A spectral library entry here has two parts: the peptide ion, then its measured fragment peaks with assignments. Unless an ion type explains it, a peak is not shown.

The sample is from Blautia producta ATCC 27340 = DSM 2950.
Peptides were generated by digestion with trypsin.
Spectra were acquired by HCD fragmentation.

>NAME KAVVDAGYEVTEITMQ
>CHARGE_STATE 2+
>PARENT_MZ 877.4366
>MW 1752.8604
peak_mz,Rel. Int.,label
102.055,0.12,Imm-E
104.053,0.12,Imm-M
130.049,0.37,y1-NH3
136.075,0.17,Imm-Y
147.076,1.00,y1
197.128,0.09,int IT-H2O
201.123,0.12,int VT
213.086,0.10,int TE-H2O
215.138,0.10,int IT
231.096,0.20,int TE
278.116,0.46,y2
314.169,0.12,int VVD
379.162,0.10,y3
398.275,0.11,b4
513.299,0.09,b5
558.289,0.19,b11-H2O++
567.293,0.11,b11++
622.810,0.10,b12-H2O++
738.878,0.10,b14++
804.418,0.13,b8
933.466,0.32,b9
1032.533,0.41,b10
1115.553,0.13,b11-H2O
1133.582,0.20,b11
1244.597,0.09,b12-H2O
1262.626,0.39,b12
$$$$
Chance of being right: 99%